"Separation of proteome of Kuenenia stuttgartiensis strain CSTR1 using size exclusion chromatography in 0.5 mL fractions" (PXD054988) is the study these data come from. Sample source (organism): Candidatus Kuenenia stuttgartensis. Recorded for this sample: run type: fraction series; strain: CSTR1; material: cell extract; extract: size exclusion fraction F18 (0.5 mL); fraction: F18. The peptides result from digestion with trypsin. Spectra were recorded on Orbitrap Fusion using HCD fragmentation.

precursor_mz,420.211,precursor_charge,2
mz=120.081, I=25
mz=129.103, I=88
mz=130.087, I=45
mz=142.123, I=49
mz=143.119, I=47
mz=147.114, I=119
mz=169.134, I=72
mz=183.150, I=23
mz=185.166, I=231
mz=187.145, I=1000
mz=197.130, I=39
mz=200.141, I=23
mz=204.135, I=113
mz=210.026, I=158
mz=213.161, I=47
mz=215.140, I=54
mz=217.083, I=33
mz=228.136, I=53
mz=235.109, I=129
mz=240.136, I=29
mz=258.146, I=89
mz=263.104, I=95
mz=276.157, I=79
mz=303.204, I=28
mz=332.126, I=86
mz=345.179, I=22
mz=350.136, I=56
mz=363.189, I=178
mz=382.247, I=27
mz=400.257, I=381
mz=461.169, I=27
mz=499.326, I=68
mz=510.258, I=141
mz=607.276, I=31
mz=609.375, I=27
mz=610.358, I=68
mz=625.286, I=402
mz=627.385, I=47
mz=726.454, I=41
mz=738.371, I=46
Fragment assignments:
147.11,y_1 +K
276.16,y_2 +E
363.19,y_3 +S
510.26,y_4 +F
625.29,y_5 +D
738.37,y_6 +I
215.14,b_2 +TI
129.10,y_1-18
130.09,y_1-17
258.15,y_2-18
345.18,y_3-18
607.28,y_5-18
197.13,b_2-18
187.15,a_2
217.08,internal SE
235.11,internal FS
263.10,internal DF
332.13,internal DFS-18
350.14,internal DFS
120.08,immonium F
Proposed peptide: TIDFSEK
Certainty: secure
Intensity explained: 64%
Bonds covered: 6 of 6
Protein's organism: Kuenenia stuttgartiensis
Measured neutral mass: 838.407 Da
Probably co-isolated: IVQVPVGK, 2+, precursor 420.27. Ions: y_2 204.14, b_2 213.16, y_3 303.20, y_4 400.26, y_5 499.33, y_6 627.39, y_7 726.45